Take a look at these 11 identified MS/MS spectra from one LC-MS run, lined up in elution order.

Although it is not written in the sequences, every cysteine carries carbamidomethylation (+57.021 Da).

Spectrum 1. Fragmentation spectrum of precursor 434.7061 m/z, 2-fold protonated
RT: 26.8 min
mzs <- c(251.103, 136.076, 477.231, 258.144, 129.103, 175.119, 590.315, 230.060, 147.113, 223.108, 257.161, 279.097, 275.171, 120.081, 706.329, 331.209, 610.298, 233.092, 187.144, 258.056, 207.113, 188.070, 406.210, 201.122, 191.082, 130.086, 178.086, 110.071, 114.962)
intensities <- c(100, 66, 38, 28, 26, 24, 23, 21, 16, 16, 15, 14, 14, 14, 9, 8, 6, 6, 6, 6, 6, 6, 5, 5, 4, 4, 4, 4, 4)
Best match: DYISDQK, firm
Organism: Solanum lycopersicum
Peak annotations:
251.103 a(2)
136.076 Y immonium
477.231 y(4)
258.144 y(2)-NH3
129.103 y(1)-H2O
590.315 y(5)
147.113 y(1)
257.161 y(2)-H2O
279.097 b(2)
275.171 y(2)
201.122 IS internal
130.086 y(1)-NH3

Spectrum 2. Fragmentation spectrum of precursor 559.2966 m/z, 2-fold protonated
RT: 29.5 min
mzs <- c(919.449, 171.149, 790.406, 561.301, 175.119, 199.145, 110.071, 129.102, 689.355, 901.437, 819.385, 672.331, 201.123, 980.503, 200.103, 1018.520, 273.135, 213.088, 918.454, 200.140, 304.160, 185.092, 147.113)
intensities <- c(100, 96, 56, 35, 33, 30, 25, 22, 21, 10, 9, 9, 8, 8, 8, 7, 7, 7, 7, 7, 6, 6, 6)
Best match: VVETQGSLER, firm
Organism: Solanum lycopersicum
Peak annotations:
919.449 y(8)
171.149 a(2)
790.406 y(7)
561.301 y(5)
175.119 y(1)
199.145 b(2)
689.355 y(6)
901.437 y(8)-H2O
672.331 y(6)-NH3
201.123 SL internal
1018.520 y(9)
304.160 y(2)

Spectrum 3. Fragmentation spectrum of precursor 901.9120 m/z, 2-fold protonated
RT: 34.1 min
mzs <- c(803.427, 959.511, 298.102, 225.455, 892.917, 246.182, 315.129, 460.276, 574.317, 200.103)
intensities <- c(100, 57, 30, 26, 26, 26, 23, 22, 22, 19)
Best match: QADAGDNGDGVTQNDVVK, good
Organism: Solanum lycopersicum
Peak annotations:
803.427 y(7)
959.511 y(9)
298.102 b(3)-NH3
246.182 y(2)
315.129 b(3)
460.276 y(4)
574.317 y(5)
200.103 b(2)

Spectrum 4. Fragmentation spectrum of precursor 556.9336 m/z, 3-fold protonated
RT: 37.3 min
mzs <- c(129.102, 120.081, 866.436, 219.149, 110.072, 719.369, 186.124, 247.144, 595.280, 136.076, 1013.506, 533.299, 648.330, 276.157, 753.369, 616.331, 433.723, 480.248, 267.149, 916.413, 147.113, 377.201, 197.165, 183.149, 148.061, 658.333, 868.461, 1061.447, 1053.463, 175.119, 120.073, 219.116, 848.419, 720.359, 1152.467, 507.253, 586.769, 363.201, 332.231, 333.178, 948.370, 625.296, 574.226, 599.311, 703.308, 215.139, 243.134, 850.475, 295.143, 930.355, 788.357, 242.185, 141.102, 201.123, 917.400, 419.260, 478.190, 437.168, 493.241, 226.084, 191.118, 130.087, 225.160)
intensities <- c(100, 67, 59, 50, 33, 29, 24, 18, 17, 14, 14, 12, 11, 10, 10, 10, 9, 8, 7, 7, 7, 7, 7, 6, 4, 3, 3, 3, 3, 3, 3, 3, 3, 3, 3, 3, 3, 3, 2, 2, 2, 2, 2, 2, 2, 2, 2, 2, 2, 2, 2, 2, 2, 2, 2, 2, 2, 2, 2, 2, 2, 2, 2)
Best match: KLESSAHYSADFGKE, firm
Organism: Solanum lycopersicum
Peak annotations:
120.081 F immonium
110.072 H immonium
595.280 y(5)
136.076 Y immonium
276.157 y(2)
616.331 b(6)
480.248 y(4)
916.413 y(8)
377.201 b(7)^2
148.061 y(1)
1053.463 y(9)
586.769 b(11)-NH3^2
333.178 y(3)
599.311 b(6)-NH3
242.185 b(2)
437.168 YSAD internal
493.241 b(9)-H2O^2
225.160 b(2)-NH3

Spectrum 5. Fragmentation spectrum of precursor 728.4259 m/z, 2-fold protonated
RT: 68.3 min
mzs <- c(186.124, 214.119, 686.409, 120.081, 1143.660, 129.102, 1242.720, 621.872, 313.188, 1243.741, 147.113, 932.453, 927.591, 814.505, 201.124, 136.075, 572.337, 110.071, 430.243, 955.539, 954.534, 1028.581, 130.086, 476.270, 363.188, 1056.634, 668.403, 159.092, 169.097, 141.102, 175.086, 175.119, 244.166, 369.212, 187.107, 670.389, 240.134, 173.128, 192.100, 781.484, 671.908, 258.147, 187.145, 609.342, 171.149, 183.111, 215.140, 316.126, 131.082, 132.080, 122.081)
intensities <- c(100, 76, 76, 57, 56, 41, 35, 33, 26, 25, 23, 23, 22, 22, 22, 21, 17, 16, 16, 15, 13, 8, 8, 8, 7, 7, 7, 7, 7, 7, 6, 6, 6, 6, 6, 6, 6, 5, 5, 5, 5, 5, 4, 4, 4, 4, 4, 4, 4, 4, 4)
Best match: NVVSELKPILSEK, firm
Organism: Solanum lycopersicum
Peak annotations:
186.124 a(2)
214.119 b(2)
686.409 y(6)
1143.660 y(10)
129.102 y(1)-H2O
1242.720 y(11)
621.872 y(11)^2
313.188 b(3)
147.113 y(1)
927.591 y(8)
814.505 y(7)
201.124 LS internal
572.337 y(10)^2
130.086 y(1)-NH3
476.270 y(4)
363.188 y(3)
1056.634 y(9)
668.403 y(6)-H2O
169.097 VS-H2O internal
187.107 VS internal
173.128 LS-CO internal
258.147 y(2)-H2O
183.111 LS-H2O internal

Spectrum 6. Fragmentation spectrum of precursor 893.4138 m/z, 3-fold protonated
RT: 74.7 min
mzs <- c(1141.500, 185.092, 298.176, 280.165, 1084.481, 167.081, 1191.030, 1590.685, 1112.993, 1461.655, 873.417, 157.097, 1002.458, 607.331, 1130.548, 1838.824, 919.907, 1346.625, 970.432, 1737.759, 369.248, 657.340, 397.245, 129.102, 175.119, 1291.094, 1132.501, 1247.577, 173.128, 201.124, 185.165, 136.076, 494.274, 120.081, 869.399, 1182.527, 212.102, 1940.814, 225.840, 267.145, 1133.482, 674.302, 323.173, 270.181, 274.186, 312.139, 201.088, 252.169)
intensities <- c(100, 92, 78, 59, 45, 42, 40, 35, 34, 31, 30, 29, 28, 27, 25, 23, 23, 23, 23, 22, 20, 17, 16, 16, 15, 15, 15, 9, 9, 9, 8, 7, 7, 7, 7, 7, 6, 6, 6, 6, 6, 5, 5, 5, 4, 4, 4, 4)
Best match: PSIVGGPMTTFEDSEKESEYGYVR, firm
Organism: Solanum lycopersicum
Peak annotations:
1141.500 y(20)^2
185.092 b(2)
298.176 b(3)
280.165 b(3)-H2O
1084.481 y(18)^2
167.081 b(2)-H2O
1191.030 y(21)^2
1590.685 y(13)
1112.993 y(19)^2
1461.655 y(12)
873.417 y(7)
157.097 a(2)
1002.458 y(8)
1130.548 y(9)
1838.824 y(15)
919.907 y(15)^2
1346.625 y(11)
970.432 y(16)^2
1737.759 y(14)
369.248 a(4)
657.340 y(5)
397.245 b(4)
175.119 y(1)
1291.094 y(23)^2
1132.501 y(20)-H2O^2
1247.577 y(22)^2
173.128 SI-CO internal
201.124 SI internal
136.076 Y immonium
494.274 y(4)
120.081 F immonium
1182.527 y(21)-NH3^2
212.102 GGP internal
270.181 a(3)
274.186 y(2)

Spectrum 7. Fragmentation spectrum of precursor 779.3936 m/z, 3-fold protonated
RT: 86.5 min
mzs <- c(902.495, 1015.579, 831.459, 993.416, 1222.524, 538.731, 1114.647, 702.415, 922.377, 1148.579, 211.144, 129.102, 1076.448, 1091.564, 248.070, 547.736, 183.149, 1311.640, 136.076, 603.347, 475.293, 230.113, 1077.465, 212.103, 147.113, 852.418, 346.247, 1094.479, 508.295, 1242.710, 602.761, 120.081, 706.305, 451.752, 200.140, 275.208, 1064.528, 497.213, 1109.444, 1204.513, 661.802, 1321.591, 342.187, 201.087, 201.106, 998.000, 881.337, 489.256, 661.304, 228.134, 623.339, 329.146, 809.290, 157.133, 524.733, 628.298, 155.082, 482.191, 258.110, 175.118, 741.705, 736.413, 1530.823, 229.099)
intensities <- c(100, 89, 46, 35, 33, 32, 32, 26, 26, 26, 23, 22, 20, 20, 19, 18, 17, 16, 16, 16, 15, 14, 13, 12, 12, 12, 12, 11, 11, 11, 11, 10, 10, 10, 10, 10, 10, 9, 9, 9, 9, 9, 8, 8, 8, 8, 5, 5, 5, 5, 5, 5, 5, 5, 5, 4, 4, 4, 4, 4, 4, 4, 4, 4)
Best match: LPMFGCTDATQVLAEVQEAKK, good or PLMFGCTDATQVLAEVQEAKK, speculative
The order of two neighbouring residues is in doubt.
Peak annotations (first sequence):
902.495 y(8)
1015.579 y(9)
831.459 y(7)
993.416 b(9)
1222.524 b(11)
1114.647 y(10)
702.415 y(6)
922.377 b(8)
211.144 b(2)
129.102 y(1)-H2O
1076.448 b(10)-H2O
183.149 a(2)
603.347 y(5)
475.293 y(4)
230.113 TQ internal
212.103 TQ-H2O internal
147.113 y(1)
346.247 y(3)
1094.479 b(10)
508.295 y(9)^2
1242.710 y(11)
120.081 F immonium
706.305 b(6)
451.752 y(8)^2
200.140 AK internal
275.208 y(2)
1204.513 b(11)-H2O
1321.591 b(12)
342.187 b(3)
201.087 AE internal
201.106 PM-CO internal
998.000 y(18)^2
489.256 b(4)
228.134 QV internal
329.146 QEA internal
258.110 QE internal
229.099 PM internal
Likely co-fragmented peptide: SCYGPEEIGMFLR [z=2] - y(1) 175.118, b(2) 248.070, y(5) 623.339, y(6) 736.413, y(9) 1091.564, y(10) 1148.579, y(11) 1311.640

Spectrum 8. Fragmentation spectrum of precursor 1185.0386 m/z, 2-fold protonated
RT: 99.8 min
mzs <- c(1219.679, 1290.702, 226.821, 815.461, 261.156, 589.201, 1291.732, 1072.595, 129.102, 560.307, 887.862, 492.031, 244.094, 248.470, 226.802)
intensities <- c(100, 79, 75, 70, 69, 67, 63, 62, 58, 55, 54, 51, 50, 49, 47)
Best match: DQGQCGSCWAFSAVAAIEAVNK, good
Organism: Solanum lycopersicum
Peak annotations:
1219.679 y(12)
1290.702 y(13)
815.461 y(8)
261.156 y(2)
589.201 b(5)
1072.595 y(11)
129.102 y(1)-H2O
560.307 y(5)
244.094 b(2)

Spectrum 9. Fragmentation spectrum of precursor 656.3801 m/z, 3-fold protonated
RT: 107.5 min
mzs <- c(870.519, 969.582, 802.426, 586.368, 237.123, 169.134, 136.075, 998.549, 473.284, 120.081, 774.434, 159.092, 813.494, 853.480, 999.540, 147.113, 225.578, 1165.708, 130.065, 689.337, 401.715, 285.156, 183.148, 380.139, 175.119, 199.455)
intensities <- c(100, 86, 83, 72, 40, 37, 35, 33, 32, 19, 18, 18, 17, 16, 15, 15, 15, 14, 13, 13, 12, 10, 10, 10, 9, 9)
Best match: LPPGPPGWPVVGNLLQVAR, good
Organism: Solanum lycopersicum
Peak annotations:
870.519 y(8)
969.582 y(9)
802.426 b(8)
586.368 y(5)
998.549 b(10)
473.284 y(4)
774.434 a(8)
159.092 W immonium
813.494 y(7)
1165.708 y(11)
285.156 GNL internal
183.148 a(2)
175.119 y(1)

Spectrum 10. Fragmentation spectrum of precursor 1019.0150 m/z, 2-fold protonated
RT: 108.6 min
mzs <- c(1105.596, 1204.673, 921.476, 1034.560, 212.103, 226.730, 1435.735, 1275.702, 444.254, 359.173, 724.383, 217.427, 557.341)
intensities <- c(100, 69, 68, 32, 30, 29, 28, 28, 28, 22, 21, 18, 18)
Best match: SGVPNFCAVALALNDLGYR, good
Organism: Solanum lycopersicum
Peak annotations:
1105.596 y(10)
1204.673 y(11)
921.476 y(8)
1034.560 y(9)
212.103 PN internal
1435.735 y(13)
1275.702 y(12)
359.173 PNF internal

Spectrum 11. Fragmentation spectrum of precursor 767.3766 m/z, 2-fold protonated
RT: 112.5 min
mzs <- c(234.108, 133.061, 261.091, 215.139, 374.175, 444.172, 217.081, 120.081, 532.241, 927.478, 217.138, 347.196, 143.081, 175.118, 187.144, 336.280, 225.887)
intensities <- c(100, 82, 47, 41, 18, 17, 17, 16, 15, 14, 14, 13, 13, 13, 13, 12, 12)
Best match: AAEGDIVSAIMELTN, good
Organism: Solanum lycopersicum
Peak annotations:
234.108 y(2)
133.061 y(1)
261.091 ME internal
215.139 LT internal
374.175 IME internal
444.172 b(5)
217.081 y(2)-NH3
927.478 b(10)
347.196 y(3)
143.081 b(2)
187.144 LT-CO internal

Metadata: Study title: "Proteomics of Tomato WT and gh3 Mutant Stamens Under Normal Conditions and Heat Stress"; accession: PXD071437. Organism of origin: Solanum lycopersicum. Conditions of this sample: strain: Micro-Tom; material: stamens from 10 mm floral buds. Proteolysis: trypsin. Acquisition instrument: Q Exactive.